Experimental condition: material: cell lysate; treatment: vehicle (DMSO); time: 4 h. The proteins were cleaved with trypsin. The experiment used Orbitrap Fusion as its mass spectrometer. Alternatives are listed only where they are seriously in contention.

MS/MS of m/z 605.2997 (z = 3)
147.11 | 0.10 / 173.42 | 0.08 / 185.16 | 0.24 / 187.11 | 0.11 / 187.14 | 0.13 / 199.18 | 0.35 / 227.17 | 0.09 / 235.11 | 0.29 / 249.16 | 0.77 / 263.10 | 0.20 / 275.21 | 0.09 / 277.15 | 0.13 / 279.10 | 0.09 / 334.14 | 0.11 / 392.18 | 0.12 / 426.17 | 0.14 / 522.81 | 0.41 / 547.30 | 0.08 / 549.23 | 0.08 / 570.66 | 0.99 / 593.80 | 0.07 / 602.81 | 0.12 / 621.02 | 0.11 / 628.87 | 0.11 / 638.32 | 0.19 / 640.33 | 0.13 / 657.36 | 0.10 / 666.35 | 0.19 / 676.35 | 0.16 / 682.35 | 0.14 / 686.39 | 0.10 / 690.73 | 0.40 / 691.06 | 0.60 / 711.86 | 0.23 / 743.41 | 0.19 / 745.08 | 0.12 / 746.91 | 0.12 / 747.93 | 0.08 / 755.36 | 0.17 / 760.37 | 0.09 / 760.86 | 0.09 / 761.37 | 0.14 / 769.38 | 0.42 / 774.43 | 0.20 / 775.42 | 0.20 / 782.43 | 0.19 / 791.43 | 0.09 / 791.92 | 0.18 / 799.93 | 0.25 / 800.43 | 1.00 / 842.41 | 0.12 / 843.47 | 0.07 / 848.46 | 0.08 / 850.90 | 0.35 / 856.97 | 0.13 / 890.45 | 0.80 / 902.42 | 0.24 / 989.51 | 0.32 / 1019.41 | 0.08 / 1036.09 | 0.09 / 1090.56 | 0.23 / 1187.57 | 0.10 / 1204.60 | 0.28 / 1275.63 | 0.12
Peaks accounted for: 147.11: y1; 249.16: a2; 277.15: b2; 334.14: internal-DFA; 392.18: b3; 426.17: internal-YDF; 547.30: y4; 593.80: y10-H2O++; 602.81: y10++; 638.32: y11++; 676.35: y5; 711.86: y12++; 760.37: y13-H2O++; 760.86: y13-NH3++; 769.38: y13++; 775.42: y6; 850.90: y14++; 890.45: y7; 989.51: y8; 1090.56: y9; 1187.57: y10-NH3; 1204.60: y10; 1275.63: y11
Assignment: IYDFANTVDVEDVK(cm)K
Assignment confidence: about even
Not ruled out: none in contention
Measured neutral mass: 1812.877 Da